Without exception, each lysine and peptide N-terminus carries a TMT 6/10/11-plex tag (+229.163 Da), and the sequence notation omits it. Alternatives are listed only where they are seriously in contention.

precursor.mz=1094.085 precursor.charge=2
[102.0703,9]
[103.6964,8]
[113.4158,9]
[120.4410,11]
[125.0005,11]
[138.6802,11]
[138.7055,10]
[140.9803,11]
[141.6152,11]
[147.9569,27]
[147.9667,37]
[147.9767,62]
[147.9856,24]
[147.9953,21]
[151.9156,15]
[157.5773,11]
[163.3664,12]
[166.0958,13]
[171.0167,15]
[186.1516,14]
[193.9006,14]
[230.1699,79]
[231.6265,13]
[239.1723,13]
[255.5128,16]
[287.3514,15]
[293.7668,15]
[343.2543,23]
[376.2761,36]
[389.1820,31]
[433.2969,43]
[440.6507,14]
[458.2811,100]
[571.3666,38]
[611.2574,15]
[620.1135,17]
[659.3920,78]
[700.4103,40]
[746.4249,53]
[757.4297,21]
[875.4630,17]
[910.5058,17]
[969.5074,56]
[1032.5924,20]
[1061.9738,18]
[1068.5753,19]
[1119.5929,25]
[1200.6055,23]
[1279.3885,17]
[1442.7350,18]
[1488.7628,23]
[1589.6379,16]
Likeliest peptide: LDIEGPDVMIESPEGK
Confidence: 99%
Mods: only the fixed ones
Chemical formula: C90[13C]8H161N19[15N]2O32S
Cleavages seen: 12 of 15
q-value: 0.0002
Source protein: AHNAK nucleoprotein (AHNAK, A0A8C0MJ24)
Position in protein: 3962-3977
Order taken from the database: P6-D7, M9-I10, P13-E14
Peak annotations: {"376.28": "y1", "433.30": "y2", "659.39": "y4", "746.42": "y5", "875.46": "y6", "1119.59": "y8", "343.25": "b1", "458.28": "b2", "571.37": "b3", "700.41": "b4", "757.43": "b5", "969.51": "b7", "1068.58": "b8", "230.17": "tag ion"}

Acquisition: Sample source (organism): Canis lupus familiaris. Digestion: trypsin. Note that the instrument was Orbitrap Fusion Lumos.